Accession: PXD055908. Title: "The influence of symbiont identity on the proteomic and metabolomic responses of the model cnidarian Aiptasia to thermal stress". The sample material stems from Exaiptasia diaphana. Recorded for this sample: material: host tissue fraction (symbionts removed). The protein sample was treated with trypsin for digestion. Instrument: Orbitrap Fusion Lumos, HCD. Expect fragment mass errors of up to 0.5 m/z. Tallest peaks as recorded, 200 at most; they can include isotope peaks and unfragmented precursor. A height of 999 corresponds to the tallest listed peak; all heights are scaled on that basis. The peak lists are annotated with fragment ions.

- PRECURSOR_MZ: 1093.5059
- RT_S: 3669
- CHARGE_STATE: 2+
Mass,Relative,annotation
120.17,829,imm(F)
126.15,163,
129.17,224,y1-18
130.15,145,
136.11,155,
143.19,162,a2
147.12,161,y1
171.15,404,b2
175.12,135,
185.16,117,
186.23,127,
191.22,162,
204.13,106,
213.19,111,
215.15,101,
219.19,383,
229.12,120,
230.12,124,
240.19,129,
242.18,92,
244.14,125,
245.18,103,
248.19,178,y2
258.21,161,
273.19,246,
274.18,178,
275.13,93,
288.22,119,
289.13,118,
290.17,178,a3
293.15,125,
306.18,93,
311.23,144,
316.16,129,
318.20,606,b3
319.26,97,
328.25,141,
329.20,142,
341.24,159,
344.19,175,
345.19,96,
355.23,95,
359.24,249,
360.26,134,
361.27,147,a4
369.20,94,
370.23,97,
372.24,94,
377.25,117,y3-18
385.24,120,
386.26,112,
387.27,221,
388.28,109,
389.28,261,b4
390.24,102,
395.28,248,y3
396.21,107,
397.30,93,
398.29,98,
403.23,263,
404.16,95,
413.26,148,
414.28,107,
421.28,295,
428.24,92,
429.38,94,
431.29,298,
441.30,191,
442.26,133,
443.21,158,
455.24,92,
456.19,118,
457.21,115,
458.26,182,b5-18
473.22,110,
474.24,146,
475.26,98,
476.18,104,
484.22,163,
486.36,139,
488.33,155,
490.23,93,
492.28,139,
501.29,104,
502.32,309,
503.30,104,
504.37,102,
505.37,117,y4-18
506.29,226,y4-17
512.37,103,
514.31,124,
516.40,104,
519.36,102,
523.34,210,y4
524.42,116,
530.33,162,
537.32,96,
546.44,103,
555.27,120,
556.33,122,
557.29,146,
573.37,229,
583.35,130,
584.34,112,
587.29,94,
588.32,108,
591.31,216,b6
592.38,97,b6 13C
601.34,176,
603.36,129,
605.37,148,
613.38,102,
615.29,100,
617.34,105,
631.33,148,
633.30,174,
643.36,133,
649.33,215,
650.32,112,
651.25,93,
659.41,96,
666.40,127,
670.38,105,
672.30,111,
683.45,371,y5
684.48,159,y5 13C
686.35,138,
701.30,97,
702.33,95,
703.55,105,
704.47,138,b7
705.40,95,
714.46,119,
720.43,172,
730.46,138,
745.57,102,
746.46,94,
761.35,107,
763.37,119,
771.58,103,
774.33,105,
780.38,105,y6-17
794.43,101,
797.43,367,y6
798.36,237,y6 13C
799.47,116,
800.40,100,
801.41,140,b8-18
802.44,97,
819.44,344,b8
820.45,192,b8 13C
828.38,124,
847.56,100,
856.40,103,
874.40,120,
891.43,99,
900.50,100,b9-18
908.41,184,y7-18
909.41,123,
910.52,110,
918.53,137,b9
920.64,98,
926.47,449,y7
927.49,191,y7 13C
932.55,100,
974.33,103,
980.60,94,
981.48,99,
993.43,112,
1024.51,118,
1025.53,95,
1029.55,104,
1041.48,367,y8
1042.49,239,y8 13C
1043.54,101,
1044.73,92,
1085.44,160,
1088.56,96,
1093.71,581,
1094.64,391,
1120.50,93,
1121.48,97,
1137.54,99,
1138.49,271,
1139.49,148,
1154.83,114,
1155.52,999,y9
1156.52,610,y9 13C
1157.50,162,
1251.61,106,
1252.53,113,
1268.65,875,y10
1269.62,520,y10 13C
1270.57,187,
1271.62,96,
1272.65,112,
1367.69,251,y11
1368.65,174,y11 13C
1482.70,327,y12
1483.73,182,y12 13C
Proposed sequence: VAFASDLDVINDENC[Carbamidomethyl]QFTK (prob. 99%)
PTMs: carbamidomethylation on C15
Elemental formula: C94H144N24O34S
Intensity explained: 37%
Cleavages seen: 16 of 18
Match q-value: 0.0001
Protein match: Cholesterol 24-hydroxylase-like (A0A913X3T3)
Location: 202-220
Taxon: Exaiptasia diaphana
Measured neutral mass: 2184.997 Da